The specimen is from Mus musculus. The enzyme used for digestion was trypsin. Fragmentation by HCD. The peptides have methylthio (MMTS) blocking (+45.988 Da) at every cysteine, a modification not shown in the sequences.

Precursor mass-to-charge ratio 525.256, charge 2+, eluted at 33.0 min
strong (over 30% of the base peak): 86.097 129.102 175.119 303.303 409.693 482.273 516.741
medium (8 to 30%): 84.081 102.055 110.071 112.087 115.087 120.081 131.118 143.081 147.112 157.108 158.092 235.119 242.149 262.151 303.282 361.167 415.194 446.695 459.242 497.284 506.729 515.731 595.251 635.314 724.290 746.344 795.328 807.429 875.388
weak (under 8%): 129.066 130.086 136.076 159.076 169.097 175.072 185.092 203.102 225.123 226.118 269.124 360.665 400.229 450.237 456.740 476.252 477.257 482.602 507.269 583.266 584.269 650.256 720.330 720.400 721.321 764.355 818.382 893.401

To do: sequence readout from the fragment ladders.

The uncharged mass of the precursor at m/z 525.256 (2+) is 1048.497 Da.

y series (read from the C-terminus; start 19.018, water plus a proton):
y1 175.119: +156.101 = R
y ion 635.314: +460.195 = a gap, left open
y ion 764.355: +129.041 = E
y ion 893.401: +129.046 = E
Intact peptide (MH+) less the final y ion: 156.10 = R

b ladder (N-terminus first), start = proton (1.007):
b ion 415.194: +414.187 = a gap, left open
b ion 746.344: +331.150 = a gap, left open
b ion 875.388: +129.044 = E
Final b -> MH+ less water: 156.11 = R

Putting the steps together: REE[gap 331.150]ER. This is not a full sequence.

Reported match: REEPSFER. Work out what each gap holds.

331.150: PSF, 331.153 by calculation
Calculated mass 1048.494 Da; observed 1048.497 Da.

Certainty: secure, 99%
Marked peaks: 102.055 -> immonium E; 112.087 -> immonium R-NH3; 120.081 -> immonium F; 157.108 -> y1-H2O+; 158.092 -> y1-NH3+; 175.119 -> y1+; 269.124 -> b2-NH3+; 415.194 -> b3+; 516.741 -> prec-NH3++; 635.314 -> y5+; 746.344 -> b6+; 764.355 -> y6+; 875.388 -> b7+; 893.401 -> y7+